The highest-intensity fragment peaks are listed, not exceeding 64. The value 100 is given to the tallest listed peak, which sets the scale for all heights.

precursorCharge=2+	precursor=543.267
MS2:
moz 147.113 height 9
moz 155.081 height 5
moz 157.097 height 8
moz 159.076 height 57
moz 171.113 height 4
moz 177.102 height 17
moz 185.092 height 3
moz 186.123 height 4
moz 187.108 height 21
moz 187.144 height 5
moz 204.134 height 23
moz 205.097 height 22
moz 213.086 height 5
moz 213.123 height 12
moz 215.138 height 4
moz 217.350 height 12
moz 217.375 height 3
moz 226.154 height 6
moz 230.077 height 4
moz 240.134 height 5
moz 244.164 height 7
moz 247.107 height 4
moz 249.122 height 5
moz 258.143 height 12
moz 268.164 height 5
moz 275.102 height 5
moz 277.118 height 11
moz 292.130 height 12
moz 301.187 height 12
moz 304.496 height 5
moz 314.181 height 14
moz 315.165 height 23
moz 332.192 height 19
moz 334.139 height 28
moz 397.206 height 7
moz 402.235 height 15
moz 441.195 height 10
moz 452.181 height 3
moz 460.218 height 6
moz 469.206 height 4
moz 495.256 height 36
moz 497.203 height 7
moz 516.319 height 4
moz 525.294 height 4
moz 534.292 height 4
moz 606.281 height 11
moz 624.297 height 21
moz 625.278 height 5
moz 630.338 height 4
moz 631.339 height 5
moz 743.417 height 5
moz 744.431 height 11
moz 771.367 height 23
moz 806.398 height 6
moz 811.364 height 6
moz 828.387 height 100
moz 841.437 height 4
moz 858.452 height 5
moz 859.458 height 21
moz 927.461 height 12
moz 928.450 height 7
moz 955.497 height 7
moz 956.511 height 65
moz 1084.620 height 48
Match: SAVGFEYQGK
Reliability: confident, 99%
Calculated mass: 1084.5189 Da
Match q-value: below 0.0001
Source protein: Src substrate cortactin (CTTN, Q14247)
Taxon: Homo sapiens
Neutral mass: 1084.519 Da
Labelled peaks: y1 at 147.113, VG internal at 157.097, b2 at 159.076, AV internal at 171.113, GF-CO internal at 177.102, y2-H2O at 186.123, y2-NH3 at 187.108, y2 at 204.134, GF internal at 205.097, b3-H2O at 240.134, FE-CO internal at 249.122, b3 at 258.143, FE internal at 277.118, YQ internal at 292.130, y3-H2O at 314.181, b4 at 315.165, y3 at 332.192, GFE internal at 334.139, y4 at 495.256, GFEY internal at 497.203, y5 at 624.297, y6 at 771.367, y7-NH3 at 811.364, y7 at 828.387, y8 at 927.461

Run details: The sample comes from Homo sapiens. Sample details: material: cells; extract: streptavidin pull-down of biotinylated proteins. Proteins were digested with trypsin. Measured on Q Exactive HF. Peaks come from MaxQuant's processed lists, in which most multiply charged fragments are given as 1+.